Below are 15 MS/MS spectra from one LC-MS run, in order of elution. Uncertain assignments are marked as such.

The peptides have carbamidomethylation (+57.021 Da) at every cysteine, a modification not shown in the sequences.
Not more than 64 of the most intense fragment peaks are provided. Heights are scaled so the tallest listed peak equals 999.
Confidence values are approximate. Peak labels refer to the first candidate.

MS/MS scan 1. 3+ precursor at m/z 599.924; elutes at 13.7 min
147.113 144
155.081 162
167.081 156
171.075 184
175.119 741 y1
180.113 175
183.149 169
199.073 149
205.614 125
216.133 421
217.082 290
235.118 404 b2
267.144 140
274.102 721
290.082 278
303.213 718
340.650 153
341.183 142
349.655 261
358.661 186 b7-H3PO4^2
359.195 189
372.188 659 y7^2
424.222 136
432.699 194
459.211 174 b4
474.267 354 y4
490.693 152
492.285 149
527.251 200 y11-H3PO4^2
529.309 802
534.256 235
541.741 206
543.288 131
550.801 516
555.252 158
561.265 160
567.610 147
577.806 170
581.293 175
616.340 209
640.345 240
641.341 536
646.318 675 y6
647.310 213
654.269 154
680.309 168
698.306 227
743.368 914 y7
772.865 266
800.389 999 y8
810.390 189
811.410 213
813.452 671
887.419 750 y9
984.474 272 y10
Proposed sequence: HPSHSTS[+79.9663]PSGPGDEVAR [0.85] or HPSHS[+79.9663]TSPSGPGDEVAR [0.05]
Monoisotopic mass: 1796.7479 Da

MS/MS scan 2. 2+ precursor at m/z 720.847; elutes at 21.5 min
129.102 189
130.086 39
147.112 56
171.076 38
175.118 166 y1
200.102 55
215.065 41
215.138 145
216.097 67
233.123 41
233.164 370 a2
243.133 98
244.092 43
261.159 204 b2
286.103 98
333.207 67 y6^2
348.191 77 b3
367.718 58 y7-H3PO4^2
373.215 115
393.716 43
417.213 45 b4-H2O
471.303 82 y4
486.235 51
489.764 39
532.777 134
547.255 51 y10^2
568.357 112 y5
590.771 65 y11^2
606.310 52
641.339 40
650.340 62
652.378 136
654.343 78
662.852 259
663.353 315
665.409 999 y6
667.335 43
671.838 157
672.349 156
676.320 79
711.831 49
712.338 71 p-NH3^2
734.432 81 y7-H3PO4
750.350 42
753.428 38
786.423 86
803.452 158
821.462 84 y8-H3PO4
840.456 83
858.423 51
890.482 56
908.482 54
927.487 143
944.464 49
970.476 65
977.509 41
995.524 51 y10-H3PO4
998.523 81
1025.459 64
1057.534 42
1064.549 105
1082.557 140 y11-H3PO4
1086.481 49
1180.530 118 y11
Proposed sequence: LFSSSSS[+79.9663]PPPAKR [0.99]
Monoisotopic mass: 1439.6810 Da

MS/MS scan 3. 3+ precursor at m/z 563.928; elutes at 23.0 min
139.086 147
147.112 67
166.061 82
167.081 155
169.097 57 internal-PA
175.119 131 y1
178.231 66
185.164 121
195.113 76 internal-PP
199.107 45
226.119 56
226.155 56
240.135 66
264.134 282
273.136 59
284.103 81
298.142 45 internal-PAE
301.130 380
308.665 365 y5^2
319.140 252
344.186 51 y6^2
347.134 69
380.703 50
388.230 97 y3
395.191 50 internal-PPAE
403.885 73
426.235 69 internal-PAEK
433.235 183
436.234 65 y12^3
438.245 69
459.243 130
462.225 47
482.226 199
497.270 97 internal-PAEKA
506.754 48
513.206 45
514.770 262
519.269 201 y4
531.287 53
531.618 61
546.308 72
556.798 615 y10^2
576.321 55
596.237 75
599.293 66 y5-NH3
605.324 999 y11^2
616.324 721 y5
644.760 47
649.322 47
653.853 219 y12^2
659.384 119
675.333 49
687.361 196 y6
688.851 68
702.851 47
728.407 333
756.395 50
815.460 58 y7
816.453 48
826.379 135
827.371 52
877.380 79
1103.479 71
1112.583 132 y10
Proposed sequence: ESS[+79.9663]PPPAEKAPMVNR [0.75] or ES[+79.9663]SPPPAEKAPMVNR [0.20]

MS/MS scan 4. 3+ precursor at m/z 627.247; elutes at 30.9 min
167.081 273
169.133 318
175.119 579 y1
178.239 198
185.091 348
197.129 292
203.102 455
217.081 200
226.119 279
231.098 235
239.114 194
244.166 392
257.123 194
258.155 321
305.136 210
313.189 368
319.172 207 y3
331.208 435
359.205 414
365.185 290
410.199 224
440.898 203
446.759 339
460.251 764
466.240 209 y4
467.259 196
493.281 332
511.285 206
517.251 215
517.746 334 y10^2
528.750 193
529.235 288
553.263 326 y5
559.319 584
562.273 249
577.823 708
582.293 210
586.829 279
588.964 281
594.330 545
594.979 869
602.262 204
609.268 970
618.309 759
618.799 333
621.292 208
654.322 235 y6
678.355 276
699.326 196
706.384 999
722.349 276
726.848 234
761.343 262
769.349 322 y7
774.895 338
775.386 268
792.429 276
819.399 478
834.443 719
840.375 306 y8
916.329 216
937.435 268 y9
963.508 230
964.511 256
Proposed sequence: QGS[+79.9663]PTQS[+79.9663]PPADTSFGSR [0.65] or QGSPT[+79.9663]QS[+79.9663]PPADTSFGSR [0.15] or QGS[+79.9663]PT[+79.9663]QSPPADTSFGSR [0.10]

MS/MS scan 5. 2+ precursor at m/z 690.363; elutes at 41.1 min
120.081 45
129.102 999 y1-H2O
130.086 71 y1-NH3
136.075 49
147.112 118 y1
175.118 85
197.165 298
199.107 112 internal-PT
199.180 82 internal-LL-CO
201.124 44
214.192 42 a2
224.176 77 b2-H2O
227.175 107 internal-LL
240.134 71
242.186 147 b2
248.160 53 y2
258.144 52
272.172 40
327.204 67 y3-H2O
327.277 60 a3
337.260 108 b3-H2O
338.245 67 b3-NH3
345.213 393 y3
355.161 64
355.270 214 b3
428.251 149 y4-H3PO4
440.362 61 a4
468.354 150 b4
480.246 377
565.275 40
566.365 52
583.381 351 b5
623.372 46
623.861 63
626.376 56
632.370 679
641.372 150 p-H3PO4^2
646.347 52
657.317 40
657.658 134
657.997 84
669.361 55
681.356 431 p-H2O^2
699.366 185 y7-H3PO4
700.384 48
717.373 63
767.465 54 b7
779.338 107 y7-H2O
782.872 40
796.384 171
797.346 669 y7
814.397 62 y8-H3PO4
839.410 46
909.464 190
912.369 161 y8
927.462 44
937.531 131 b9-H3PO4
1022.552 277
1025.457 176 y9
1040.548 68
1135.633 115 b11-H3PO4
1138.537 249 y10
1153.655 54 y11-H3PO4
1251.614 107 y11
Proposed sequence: KLLLDPSST[+79.9663]PTK [0.90] or KLLLDPSS[+79.9663]TPTK [0.10]
Monoisotopic mass: 1378.7109 Da

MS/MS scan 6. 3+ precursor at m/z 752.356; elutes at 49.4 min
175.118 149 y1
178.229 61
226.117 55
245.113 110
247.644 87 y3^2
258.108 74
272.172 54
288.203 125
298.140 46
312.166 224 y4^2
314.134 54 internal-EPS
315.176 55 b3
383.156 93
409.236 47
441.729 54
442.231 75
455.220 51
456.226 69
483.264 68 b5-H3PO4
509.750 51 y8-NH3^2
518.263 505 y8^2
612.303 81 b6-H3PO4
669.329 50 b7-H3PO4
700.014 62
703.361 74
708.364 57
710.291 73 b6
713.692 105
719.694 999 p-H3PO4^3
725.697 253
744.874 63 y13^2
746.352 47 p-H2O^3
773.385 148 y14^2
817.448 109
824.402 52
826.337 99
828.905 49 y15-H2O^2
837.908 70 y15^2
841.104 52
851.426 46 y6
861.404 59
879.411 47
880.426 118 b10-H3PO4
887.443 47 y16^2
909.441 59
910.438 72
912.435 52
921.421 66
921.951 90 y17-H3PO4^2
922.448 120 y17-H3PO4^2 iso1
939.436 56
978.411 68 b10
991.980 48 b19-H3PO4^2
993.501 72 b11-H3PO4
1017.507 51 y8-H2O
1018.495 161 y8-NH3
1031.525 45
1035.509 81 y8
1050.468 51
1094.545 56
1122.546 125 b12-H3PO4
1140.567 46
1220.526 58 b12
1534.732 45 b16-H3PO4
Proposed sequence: SARS[+79.9663]VEGPGGLEPSLDEYRR [0.98]
Monoisotopic mass: 2254.0379 Da

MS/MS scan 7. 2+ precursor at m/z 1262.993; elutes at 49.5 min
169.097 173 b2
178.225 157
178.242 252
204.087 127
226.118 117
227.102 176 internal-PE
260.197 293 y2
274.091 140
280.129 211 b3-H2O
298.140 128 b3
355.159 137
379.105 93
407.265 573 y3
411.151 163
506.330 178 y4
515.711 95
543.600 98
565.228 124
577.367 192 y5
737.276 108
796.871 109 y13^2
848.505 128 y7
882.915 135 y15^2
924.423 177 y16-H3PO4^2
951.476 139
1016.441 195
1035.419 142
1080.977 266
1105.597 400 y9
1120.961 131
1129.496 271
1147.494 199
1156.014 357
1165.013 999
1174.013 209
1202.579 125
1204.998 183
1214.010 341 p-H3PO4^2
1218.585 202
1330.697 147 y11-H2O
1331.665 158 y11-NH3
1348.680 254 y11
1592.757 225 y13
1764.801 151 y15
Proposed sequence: APES[+79.9663]DT[+79.9663]GDEDQDQERDAVFLK [0.99]
Monoisotopic mass: 2523.9680 Da

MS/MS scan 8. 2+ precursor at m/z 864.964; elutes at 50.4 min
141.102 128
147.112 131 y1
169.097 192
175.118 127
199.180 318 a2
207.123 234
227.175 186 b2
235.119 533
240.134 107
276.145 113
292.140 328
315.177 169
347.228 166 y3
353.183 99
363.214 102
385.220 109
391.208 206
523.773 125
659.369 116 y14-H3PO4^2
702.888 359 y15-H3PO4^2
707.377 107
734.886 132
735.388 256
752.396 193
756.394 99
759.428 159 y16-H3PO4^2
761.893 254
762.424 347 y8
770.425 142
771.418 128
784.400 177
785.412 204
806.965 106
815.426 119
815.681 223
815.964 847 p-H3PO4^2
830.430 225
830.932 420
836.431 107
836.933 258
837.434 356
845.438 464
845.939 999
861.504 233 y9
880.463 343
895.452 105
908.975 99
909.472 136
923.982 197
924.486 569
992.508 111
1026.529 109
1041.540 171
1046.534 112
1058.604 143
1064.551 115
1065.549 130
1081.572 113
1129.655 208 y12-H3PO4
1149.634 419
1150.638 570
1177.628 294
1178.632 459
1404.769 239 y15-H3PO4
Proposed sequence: ILSSTAS[+79.9663]KVSSAGLSLK [0.95]
Monoisotopic mass: 1727.9070 Da

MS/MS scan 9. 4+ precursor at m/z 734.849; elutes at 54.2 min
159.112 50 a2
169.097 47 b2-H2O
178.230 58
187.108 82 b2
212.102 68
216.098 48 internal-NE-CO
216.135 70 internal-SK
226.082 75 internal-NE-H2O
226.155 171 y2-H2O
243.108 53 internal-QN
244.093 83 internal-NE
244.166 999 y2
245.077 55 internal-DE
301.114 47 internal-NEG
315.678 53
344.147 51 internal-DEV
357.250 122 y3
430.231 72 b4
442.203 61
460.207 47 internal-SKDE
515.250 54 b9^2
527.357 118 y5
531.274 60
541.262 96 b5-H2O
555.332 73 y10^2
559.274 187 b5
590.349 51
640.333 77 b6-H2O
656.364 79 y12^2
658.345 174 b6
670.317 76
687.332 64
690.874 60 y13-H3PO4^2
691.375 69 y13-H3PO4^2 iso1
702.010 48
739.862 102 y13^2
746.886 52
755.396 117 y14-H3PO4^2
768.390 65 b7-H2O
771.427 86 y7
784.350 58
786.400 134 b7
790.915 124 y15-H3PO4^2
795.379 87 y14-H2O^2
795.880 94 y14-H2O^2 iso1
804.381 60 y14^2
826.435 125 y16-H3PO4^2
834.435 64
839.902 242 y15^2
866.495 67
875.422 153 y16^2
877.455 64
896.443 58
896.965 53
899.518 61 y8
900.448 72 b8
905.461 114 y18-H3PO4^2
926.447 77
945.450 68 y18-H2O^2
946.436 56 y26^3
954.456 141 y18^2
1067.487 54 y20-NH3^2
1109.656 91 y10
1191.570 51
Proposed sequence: VSKDEVQNEGTAAES[+79.9663]DSPLKEDGLLPK [0.60] or VSKDEVQNEGTAAESDS[+79.9663]PLKEDGLLPK [0.35]

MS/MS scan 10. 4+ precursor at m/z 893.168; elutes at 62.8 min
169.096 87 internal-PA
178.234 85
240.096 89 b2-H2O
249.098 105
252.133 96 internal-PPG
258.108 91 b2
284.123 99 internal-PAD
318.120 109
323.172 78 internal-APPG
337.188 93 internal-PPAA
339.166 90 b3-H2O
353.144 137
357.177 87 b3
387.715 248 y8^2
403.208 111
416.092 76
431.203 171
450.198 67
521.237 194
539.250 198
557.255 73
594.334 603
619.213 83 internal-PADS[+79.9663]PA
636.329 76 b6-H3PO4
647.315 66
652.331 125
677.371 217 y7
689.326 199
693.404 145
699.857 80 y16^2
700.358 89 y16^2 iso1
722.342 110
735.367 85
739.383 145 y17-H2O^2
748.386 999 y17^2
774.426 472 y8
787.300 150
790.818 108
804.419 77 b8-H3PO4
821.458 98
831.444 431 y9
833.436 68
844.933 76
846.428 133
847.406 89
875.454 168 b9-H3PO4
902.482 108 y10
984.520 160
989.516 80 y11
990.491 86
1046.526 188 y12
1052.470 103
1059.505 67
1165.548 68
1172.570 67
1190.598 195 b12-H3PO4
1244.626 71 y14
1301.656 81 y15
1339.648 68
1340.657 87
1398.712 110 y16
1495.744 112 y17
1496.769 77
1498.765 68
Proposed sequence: EQVVT[+79.9663]PPAASDIPADS[+79.9663]PAPAPPGPTGSAGPPGPPGPR [0.80] or EQVVTPPAAS[+79.9663]DIPADS[+79.9663]PAPAPPGPTGSAGPPGPPGPR [0.05]

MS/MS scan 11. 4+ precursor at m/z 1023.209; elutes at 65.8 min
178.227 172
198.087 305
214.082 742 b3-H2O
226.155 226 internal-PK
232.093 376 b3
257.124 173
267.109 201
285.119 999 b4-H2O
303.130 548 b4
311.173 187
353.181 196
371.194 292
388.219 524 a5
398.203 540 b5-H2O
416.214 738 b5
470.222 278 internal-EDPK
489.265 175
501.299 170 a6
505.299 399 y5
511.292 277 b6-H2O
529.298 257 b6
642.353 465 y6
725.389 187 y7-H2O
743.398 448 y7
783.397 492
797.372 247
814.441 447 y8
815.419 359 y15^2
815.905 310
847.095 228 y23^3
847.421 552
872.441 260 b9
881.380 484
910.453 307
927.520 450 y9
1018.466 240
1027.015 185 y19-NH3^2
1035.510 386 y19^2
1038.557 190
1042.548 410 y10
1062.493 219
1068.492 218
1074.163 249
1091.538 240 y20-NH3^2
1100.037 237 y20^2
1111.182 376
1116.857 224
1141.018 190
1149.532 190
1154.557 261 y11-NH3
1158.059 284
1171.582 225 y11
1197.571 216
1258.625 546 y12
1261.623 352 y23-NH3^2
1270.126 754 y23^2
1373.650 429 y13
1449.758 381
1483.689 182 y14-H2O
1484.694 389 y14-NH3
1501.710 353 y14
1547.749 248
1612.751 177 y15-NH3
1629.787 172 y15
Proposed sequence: SGSALLQSQS[+79.9663]S[+79.9663]TEDPKDEPTELKQDSEDLATHSSALK [0.25] or SGSALLQSQSS[+79.9663]T[+79.9663]EDPKDEPTELKQDSEDLATHSSALK [0.25] or SGSALLQSQS[+79.9663]ST[+79.9663]EDPKDEPTELKQDSEDLATHSSALK [0.20] or SGSALLQS[+79.9663]QS[+79.9663]STEDPKDEPTELKQDSEDLATHSSALK [0.10] or something unlisted [0.20]

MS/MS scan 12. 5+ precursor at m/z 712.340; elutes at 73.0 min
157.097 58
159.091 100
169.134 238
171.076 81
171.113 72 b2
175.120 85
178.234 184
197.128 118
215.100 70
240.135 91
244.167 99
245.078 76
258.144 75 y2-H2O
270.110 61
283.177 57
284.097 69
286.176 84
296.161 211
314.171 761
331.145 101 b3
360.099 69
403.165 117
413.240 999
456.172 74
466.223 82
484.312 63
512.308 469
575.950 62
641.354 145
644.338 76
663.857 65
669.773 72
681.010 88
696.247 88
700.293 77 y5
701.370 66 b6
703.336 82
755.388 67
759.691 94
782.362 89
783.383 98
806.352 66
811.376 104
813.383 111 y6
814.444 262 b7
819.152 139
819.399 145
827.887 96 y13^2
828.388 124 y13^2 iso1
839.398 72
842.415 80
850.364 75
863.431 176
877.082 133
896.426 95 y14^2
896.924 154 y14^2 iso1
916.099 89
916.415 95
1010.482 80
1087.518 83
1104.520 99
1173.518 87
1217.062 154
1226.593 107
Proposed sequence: GLCLEKLPVS[+79.9663]SSTSNLHVDREQDVITCYEK [0.25] or GLCLEKLPVSS[+79.9663]STSNLHVDREQDVITCYEK [0.20] or GLCLEKLPVSSSTS[+79.9663]NLHVDREQDVITCYEK [0.20] or GLCLEKLPVSSS[+79.9663]TSNLHVDREQDVITCYEK [0.20] or something unlisted [0.15]

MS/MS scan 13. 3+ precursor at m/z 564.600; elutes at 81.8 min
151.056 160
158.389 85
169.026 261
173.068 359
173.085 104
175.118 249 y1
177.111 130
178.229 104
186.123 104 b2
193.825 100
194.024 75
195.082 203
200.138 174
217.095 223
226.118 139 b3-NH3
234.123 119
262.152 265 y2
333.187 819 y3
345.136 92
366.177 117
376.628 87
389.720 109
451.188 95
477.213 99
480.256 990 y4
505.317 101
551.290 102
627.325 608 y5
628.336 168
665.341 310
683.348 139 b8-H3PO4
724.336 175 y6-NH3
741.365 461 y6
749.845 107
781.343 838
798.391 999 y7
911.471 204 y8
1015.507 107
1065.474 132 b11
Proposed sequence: GKGS[+79.9663]SGLNLGNFFASR [0.50] or GKGSS[+79.9663]GLNLGNFFASR [0.45]

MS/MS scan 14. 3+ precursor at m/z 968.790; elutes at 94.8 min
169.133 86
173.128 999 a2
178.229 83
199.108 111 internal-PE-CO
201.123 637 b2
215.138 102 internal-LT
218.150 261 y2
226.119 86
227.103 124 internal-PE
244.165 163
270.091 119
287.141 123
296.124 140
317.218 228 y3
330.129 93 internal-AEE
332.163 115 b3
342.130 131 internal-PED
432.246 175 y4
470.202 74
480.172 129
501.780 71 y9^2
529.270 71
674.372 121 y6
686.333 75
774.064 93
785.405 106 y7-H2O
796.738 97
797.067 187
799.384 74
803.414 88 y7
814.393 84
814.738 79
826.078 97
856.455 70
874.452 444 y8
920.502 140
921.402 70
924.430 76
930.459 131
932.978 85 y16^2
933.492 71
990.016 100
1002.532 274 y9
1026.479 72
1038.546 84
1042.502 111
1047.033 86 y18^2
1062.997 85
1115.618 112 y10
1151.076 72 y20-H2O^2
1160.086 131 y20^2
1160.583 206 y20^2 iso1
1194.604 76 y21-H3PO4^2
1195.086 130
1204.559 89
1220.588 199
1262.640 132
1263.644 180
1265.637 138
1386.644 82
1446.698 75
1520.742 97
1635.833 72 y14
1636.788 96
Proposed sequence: SLMSS[+79.9663]PEDLTKDFEELKAEEIDVAK [0.90] or SLMS[+79.9663]SPEDLTKDFEELKAEEIDVAK [0.05]
Monoisotopic mass: 2903.3399 Da

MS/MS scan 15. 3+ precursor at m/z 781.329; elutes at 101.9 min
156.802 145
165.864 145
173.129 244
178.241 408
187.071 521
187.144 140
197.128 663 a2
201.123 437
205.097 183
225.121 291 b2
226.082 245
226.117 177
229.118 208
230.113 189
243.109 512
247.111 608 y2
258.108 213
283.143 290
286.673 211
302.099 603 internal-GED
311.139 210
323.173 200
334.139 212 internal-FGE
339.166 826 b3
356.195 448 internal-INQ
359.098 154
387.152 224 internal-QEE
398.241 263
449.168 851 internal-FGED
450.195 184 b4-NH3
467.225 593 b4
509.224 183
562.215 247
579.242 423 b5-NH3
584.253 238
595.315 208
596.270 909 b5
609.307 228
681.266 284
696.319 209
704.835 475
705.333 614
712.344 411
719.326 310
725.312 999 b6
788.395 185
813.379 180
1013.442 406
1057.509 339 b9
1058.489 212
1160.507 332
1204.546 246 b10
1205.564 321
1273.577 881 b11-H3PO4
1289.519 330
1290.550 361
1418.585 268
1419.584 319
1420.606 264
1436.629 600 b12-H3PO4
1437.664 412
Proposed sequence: [-17.0265]-QINQEEFKGFS[+79.9663]YFGEDLMP [0.90] or [-17.0265]-QINQEEFKGFSY[+79.9663]FGEDLMP [0.10]
Monoisotopic mass: 2340.9650 Da

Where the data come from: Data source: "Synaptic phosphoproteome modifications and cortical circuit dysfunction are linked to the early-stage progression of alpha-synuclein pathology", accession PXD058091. Biological source: Mus musculus. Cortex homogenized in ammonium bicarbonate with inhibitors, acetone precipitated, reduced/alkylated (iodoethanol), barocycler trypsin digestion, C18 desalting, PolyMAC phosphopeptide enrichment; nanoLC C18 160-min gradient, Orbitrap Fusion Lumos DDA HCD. The sample: strain: C57; material: sensorimotor cortex homogenate; treatment: alpha-synuclein preformed fibrils; time: 3 months post-injection; extract: phosphopeptide enrichment (PolyMAC). Protein digestion was performed with trypsin. The instrument was Orbitrap Fusion Lumos, and the fragmentation method was HCD.